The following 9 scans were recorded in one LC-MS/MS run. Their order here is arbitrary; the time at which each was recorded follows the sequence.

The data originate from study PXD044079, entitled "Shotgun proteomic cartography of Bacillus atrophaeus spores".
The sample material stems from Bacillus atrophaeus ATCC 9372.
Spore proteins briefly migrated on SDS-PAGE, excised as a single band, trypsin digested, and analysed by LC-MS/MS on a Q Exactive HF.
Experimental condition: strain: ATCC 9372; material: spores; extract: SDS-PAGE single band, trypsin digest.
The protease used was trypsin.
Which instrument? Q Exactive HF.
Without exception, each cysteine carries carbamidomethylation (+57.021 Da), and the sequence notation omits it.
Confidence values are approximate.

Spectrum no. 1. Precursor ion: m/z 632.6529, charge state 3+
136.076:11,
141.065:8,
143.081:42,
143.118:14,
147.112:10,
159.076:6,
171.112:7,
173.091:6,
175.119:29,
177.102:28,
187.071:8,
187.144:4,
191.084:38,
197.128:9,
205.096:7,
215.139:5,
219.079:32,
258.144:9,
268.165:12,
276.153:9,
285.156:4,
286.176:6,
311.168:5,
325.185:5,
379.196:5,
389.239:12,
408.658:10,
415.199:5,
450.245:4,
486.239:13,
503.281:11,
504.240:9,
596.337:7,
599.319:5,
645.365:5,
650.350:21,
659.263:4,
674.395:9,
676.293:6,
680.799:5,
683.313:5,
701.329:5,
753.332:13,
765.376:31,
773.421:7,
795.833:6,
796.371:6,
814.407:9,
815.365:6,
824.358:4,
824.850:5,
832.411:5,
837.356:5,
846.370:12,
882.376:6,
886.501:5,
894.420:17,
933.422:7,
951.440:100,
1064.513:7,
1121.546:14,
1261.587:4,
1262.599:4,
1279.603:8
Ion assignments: 147.112 (y1 +K); 276.153 (y2 +E); 389.239 (y3 +L); 503.281 (y4 +N); 650.350 (y5 +F); 765.376 (y6 +D); 894.420 (y7 +E); 951.440 (y8 +G); 1064.513 (y9 +I); 1121.546 (y10 +G); 1279.603 (y12 +GT); 219.079 (b2 +SM); 504.240 (b5 +ITA); 832.411 (b9); 258.144 (y2-18); 933.422 (y8-18); 1261.587 (y12-18); 1262.599 (y12-17); 415.199 (b4-18); 486.239 (b5-18); 599.319 (b6-18); 814.407 (b9-18); 191.084 (a2); 141.065 (internal GT-18); 143.118 (internal LG-28); 159.076 (internal GT); 171.112 (internal LG); 173.091 (internal TA); 187.071 (internal GE); 187.144 (internal IT-28); 197.128 (internal IT-18); 215.139 (internal IT); 268.165 (internal ITA-18); 286.176 (internal ITA)
Assignment: SMITALGTGIGEDFNLEK - 0.99
RT: 112.8 min

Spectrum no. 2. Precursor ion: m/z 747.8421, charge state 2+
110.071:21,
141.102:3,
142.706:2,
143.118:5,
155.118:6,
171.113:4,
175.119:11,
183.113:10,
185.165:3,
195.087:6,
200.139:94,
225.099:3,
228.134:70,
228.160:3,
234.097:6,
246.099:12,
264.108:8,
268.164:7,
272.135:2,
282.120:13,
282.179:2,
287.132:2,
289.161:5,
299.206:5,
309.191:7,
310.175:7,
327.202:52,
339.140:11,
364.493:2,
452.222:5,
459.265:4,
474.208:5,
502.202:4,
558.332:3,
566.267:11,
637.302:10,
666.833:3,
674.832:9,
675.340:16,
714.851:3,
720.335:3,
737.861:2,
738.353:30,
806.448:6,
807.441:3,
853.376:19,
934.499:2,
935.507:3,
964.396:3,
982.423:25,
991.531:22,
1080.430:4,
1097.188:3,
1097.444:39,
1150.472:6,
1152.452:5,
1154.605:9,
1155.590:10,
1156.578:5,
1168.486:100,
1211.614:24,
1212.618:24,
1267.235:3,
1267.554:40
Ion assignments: 175.119 (y1 +R); 289.161 (y2 +N); 452.222 (y3 +Y); 566.267 (y4 +N); 637.302 (y5 +A); 738.353 (y6 +T); 853.376 (y7 +D); 982.423 (y8 +E); 1097.444 (y9 +D); 1168.486 (y10 +A); 1267.554 (y11 +V); 228.134 (b2 +NL); 327.202 (b3 +V); 272.135 (y2-17); 720.335 (y6-18); 1080.430 (y9-17); 1150.472 (y10-18); 309.191 (b3-18); 310.175 (b3-17); 200.139 (a2); 299.206 (a3); 143.118 (internal VA-28); 171.113 (internal VA); 287.132 (internal TAN)
Assignment: NLVADEDTANYNR - 0.99
Looks chimeric with: GSHGYGQTFVNAVR, charge 2, m/z 746.87; its peaks: 282.120 (b3); 339.140 (b4); 459.265 (y4); 502.202 (b5); 558.332 (y5); 806.448 (y7); 991.531 (y9); 1211.614 (y11)
RT: 51.4 min

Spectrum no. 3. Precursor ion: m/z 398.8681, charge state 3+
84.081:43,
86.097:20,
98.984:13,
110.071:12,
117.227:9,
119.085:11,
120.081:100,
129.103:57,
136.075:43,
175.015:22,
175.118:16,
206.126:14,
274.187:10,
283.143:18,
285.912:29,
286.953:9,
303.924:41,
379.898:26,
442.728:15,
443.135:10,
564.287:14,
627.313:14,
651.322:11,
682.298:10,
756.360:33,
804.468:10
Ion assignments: 175.118 (y1 +R); 274.187 (y2 +V); 206.126 (y3^2+ +H); 627.313 (y5 +DT); 756.360 (y6 +E); 442.728 (y7^2+ +K); 283.143 (a2); 84.081 (Imm-K-17); 110.071 (Imm-H); 120.081 (Imm-F); 136.075 (Imm-Y)
Assignment: FYKEDTHVR - 0.99
RT: 19.8 min

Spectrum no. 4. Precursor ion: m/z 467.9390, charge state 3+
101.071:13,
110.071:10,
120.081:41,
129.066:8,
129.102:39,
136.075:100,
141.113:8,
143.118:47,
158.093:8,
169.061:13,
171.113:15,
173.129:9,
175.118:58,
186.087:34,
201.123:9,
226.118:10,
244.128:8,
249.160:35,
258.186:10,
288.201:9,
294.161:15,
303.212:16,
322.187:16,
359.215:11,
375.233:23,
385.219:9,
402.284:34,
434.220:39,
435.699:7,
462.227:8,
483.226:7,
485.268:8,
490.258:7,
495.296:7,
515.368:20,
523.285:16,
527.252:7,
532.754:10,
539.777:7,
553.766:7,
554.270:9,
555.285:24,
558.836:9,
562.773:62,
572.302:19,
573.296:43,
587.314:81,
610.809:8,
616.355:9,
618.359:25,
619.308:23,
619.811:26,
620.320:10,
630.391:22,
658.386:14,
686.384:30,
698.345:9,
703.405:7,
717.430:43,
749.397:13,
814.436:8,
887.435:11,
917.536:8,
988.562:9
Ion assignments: 175.118 (y1 +R); 303.212 (y2 +K); 402.284 (y3 +V); 515.368 (y4 +I); 258.186 (y4^2+); 630.391 (y5 +D); 717.430 (y6 +S); 359.215 (y6^2+); 917.536 (y8 +SI); 988.562 (y9 +A); 558.836 (y10^2+ +K); 616.355 (y11^2+ +D); 171.113 (b2 +GL); 485.268 (b5 +DKA); 572.302 (b6 +S); 887.435 (b9 +ISD); 158.093 (y1-17); 555.285 (b6-17); 143.118 (a2)
Assignment: GLDKASISDIVKR - 0.99
RT: 56.7 min

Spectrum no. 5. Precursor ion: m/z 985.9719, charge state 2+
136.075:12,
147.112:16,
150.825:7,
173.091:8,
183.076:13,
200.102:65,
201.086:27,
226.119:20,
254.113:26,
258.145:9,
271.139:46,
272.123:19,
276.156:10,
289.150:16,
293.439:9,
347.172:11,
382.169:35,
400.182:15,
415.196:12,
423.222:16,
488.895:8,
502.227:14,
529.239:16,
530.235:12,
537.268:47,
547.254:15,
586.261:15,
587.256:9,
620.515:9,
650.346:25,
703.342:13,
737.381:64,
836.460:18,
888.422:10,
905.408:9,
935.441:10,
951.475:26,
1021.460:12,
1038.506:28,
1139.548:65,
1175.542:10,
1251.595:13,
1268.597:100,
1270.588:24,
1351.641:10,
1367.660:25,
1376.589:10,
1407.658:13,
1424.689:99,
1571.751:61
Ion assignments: 147.112 (y1 +K); 276.156 (y2 +E); 423.222 (y3 +F); 537.268 (y4 +N); 650.346 (y5 +L); 737.381 (y6 +S); 836.460 (y7 +V); 951.475 (y8 +D); 1038.506 (y9 +S); 1139.548 (y10 +T); 1268.597 (y11 +E); 1367.660 (y12 +V); 1424.689 (y13 +G); 1571.751 (y14 +F); 201.086 (b2 +EA); 272.123 (b3 +A); 400.182 (b4 +Q); 547.254 (b5 +F); 703.342 (b7 +GV); 258.145 (y2-18); 1407.658 (y13-17); 183.076 (b2-18); 254.113 (b3-18); 382.169 (b4-18); 529.239 (b5-18); 586.261 (b6-18); 173.091 (a2); 200.102 (internal AQ); 271.139 (internal AAQ); 347.172 (internal AQF)
Assignment: EAAQFGVETSDVSLNFEK - 0.99
RT: 102.4 min

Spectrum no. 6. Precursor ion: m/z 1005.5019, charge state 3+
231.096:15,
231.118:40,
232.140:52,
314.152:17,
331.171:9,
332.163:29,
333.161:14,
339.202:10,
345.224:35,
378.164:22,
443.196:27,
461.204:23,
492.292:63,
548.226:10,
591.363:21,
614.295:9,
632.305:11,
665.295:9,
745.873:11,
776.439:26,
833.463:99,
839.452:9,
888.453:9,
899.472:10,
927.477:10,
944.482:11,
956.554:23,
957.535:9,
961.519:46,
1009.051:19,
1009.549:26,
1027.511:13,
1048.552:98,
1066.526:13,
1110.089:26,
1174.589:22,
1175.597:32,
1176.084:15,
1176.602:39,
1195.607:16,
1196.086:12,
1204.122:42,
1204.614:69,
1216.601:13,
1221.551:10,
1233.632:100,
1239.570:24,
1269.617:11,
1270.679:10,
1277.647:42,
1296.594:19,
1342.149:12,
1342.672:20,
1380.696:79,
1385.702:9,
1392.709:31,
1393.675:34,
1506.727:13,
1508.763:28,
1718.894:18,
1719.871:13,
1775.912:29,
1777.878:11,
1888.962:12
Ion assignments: 232.140 (y2 +GR); 345.224 (y3 +L); 492.292 (y4 +F); 591.363 (y5 +V); 776.439 (y7 +GQ); 833.463 (y8 +G); 961.519 (y9 +Q); 1048.552 (y10 +S); 1176.602 (y11 +Q); 1233.632 (y12 +G); 1380.696 (y13 +F); 1508.763 (y14 +Q); 1718.894 (y16 +PL); 1775.912 (y17 +G); 888.453 (y17^2+); 1009.051 (y19^2+ +KL); 1110.089 (y21^2+ +SD); 1175.597 (y22^2+ +M); 1204.122 (y23^2+ +G); 1277.647 (y24^2+ +F); 1342.149 (y25^2+ +E); 1392.709 (y26^2+ +T); 231.118 (b2 +MV); 332.163 (b3 +T); 461.204 (b4 +E); 665.295 (b6 +FG); 1239.570 (b11); 1296.594 (b12 +G); 1506.727 (b14 +PL); 944.482 (y9-17); 1216.601 (y12-17); 745.873 (y14-18^2+); 1195.607 (y23-17^2+); 314.152 (b3-18); 443.196 (b4-18); 1221.551 (b11-18); 231.096 (internal TE); 339.202 (internal PLQ); 378.164 (internal TEF); 1009.549 (y19^2+ 13C); 1204.614 (y23^2+ 13C)
Assignment: MVTEFGMSDKLGPLQFGQSQGGQVFLGR - 0.99
RT: 111.1 min

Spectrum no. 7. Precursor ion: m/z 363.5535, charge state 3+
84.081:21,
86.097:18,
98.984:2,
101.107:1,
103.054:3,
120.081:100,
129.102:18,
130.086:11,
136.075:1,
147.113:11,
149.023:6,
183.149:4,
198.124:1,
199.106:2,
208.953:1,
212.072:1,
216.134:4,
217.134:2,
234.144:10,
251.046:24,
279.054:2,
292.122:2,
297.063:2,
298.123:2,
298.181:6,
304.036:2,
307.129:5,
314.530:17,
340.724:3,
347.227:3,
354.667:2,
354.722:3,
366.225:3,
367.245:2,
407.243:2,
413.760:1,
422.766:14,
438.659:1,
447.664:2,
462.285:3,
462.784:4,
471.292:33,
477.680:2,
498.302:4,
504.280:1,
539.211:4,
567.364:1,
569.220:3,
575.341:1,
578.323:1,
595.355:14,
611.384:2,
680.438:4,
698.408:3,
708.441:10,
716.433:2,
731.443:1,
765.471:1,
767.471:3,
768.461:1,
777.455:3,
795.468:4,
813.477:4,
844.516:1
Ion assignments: 147.113 (y1 +K); 234.144 (y2 +S); 347.227 (y3 +L); 575.341 (y5 +VE); 731.443 (y6 +R); 366.225 (y6^2+); 844.516 (y7 +I); 422.766 (y7^2+); 471.292 (y8^2+ +P); 314.530 (y8^3+); 129.102 (y1-18); 130.086 (y1-17); 216.134 (y2-18); 413.760 (y7-18^2+); 462.285 (y8-18^2+); 462.784 (y8-17^2+); 217.134 (a2); 367.245 (internal PIR); 498.302 (internal IRVE); 595.355 (internal PIRVE); 708.441 (internal PIRVEL); 84.081 (Imm-K-17); 86.097 (Imm-L/I); 101.107 (Imm-K); 120.081 (Imm-F)
Assignment: FPIRVELSK - 0.99
RT: 67.5 min

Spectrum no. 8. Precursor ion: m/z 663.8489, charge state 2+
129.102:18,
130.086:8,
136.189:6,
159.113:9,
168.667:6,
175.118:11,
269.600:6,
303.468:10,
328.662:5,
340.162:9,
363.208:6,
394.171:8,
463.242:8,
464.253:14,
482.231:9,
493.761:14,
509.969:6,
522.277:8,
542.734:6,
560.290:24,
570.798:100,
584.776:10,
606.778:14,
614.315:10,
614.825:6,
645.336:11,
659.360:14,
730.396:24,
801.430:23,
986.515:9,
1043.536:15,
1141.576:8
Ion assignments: 175.118 (y1 +R); 560.290 (y4 +THF); 659.360 (y5 +V); 730.396 (y6 +A); 801.430 (y7 +A); 986.515 (y9 +GQ); 493.761 (y9^2+); 1043.536 (y10 +G); 522.277 (y10^2+); 570.798 (y11^2+ +P); 614.315 (y12^2+ +S); 159.113 (a2); 340.162 (internal PGGQ)
Assignment: VSPGGQAAVTHFR - 0.99
RT: 38.3 min

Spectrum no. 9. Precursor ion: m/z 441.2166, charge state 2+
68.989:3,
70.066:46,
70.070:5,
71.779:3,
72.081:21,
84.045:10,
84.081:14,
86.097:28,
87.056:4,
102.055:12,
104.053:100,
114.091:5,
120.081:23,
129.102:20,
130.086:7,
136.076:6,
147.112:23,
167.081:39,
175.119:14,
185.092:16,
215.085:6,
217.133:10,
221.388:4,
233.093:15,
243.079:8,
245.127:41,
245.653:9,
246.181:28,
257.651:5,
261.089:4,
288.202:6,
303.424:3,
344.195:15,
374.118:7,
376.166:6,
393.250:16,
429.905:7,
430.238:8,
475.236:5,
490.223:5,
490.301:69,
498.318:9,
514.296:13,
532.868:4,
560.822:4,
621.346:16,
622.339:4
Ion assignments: 147.112 (y1 +K); 246.181 (y2 +V); 393.250 (y3 +F); 490.301 (y4 +P); 245.653 (y4^2+); 621.346 (y5 +M); 261.089 (b2 +EM); 129.102 (y1-18); 130.086 (y1-17); 243.079 (b2-18); 374.118 (b3-18); 102.055 (a1); 233.093 (a2); 217.133 (internal PF-28); 245.127 (internal PF); 344.195 (internal PFV); 376.166 (internal MPF); 475.236 (internal MPFV); 70.066 (Imm-P); 72.081 (Imm-V); 84.045 (Imm-E-18); 84.081 (Imm-K-17); 104.053 (Imm-M); 120.081 (Imm-F)
Assignment: EMMPFVK - 0.99
RT: 75.4 min